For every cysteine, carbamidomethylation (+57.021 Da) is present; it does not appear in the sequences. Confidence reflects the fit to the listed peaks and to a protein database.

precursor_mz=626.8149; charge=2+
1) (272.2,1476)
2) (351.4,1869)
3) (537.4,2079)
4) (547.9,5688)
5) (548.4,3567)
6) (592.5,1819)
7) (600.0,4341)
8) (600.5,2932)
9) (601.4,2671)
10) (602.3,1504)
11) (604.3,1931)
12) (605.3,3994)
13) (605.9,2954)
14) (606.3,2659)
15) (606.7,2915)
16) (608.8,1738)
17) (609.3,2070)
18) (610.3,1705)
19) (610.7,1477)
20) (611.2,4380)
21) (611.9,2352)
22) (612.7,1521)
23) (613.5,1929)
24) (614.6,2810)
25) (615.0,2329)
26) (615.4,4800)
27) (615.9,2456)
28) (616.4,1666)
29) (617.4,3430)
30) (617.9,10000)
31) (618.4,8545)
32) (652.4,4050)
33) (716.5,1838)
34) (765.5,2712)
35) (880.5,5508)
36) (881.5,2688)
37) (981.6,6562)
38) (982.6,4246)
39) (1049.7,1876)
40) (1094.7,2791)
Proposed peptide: SALTDLDWFGK (secure)
Chemical formula: C58H85N13O18 | Calculated mass: 1251.6136 Da | Share of listed intensity explained: 42% | Measured neutral mass: 1251.615 Da | Order taken from the database: S1-A2, G10-K11
Fragment ions:
y3: 351.4
y4: 537.4
y5: 652.4
y6: 765.5
y7: 880.5
y8: 981.6
y9: 1094.7
y9^2+: 547.9
b3: 272.2
b7: 716.5
b9: 1049.7
precursor-H2O^2+: 617.9
y7 M+1: 881.5
y8 M+1: 982.6

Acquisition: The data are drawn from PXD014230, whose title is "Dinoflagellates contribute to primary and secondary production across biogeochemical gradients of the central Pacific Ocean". Recorded for this sample: organism: marine plankton community; material: particulate biomass on filter; setting: 300 m depth; station: 5. The digesting enzyme was trypsin. Data were collected on Orbitrap Fusion. Low-resolution MS/MS; allow 0.5 m/z on fragment masses.